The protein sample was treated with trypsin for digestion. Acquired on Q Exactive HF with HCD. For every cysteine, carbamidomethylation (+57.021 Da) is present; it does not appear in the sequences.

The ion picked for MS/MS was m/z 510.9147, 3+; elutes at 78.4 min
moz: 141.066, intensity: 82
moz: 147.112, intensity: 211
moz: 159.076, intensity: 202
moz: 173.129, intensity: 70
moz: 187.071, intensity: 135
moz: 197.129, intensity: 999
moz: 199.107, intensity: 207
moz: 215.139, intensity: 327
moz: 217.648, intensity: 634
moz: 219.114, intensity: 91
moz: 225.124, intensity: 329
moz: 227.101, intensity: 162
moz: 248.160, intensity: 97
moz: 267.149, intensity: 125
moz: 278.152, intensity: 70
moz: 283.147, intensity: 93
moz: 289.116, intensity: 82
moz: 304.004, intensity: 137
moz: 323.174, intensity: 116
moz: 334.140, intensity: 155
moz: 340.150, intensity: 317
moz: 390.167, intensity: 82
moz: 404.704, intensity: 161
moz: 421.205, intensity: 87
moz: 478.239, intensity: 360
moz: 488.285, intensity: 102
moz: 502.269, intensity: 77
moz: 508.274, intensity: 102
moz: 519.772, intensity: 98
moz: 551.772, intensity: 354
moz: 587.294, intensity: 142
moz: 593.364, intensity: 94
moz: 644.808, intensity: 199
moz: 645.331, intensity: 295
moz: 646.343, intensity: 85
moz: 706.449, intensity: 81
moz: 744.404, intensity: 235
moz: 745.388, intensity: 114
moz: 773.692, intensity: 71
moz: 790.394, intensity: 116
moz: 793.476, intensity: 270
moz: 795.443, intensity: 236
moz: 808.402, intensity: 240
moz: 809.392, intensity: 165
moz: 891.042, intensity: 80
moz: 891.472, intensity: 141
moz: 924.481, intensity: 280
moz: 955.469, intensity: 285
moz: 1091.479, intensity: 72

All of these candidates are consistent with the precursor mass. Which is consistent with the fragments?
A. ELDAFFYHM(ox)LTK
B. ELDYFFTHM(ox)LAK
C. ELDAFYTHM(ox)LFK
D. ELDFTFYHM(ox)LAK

(A)

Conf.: 0.99
Fragment assignments: 147.112 y1, 248.160 y2, 645.331 y5, 323.174 y5(2+), 808.402 y6, 404.704 y6(2+), 955.469 y7, 478.239 y7(2+), 551.772 y8(2+), 587.294 y9(2+), 644.808 y10(2+), 744.404 y6-CH4SO, 790.394 y6-H2O, 891.472 y7-CH4SO, 519.772 y8-CH4SO(2+), 225.124 b2-H2O, 340.150 b3-H2O, 215.139 a2, 334.140 internal DAF